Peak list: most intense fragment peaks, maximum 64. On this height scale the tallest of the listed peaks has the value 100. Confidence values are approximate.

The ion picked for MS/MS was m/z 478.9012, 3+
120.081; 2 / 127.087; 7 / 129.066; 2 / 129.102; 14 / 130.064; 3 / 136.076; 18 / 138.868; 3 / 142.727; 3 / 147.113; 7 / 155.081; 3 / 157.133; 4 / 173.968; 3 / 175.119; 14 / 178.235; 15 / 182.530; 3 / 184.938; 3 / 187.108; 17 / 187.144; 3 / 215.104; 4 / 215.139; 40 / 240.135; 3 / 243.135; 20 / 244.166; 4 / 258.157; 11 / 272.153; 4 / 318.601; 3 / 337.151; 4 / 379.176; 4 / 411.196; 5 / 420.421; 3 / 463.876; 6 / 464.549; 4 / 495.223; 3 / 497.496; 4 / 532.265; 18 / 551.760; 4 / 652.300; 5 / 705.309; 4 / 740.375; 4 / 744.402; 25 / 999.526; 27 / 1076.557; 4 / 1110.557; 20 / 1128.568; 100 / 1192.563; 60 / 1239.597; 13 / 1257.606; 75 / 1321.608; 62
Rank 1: LEELEVDREM(+15.99)R
P(correct): 98%
Also possible: none found
Modifications: oxidation on M10; Molecular formula: C58H99N17O23S; Calculated mass: 1433.6820 Da; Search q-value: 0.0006; Order taken from the database: L4-E5, V6-M10
Peak labels: 175.12 y1+ | 215.14 a2+ | 243.14 b2+ | 258.16 y2-CH4SO+ | 411.20 y6++ | 532.27 y8++ | 652.30 y10-H2O++ | 999.53 y8-CH4SO+ | 1128.57 y9-CH4SO+ | 1192.56 y9+ | 1257.61 y10-CH4SO+ | 1321.61 y10+

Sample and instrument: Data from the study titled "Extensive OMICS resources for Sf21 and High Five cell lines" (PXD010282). The study's record names Spodoptera frugiperda and Trichoplusia ni. Experimental condition: strain: High Five; material: cells; extract: tryptic peptides, high pH reversed-phase prefractionated; method: MaxQuant Andromeda peak list, HCD FTMS. Protease used: trypsin. Processing: isotope clusters collapsed and converted to charge 1; other peaks left as measured.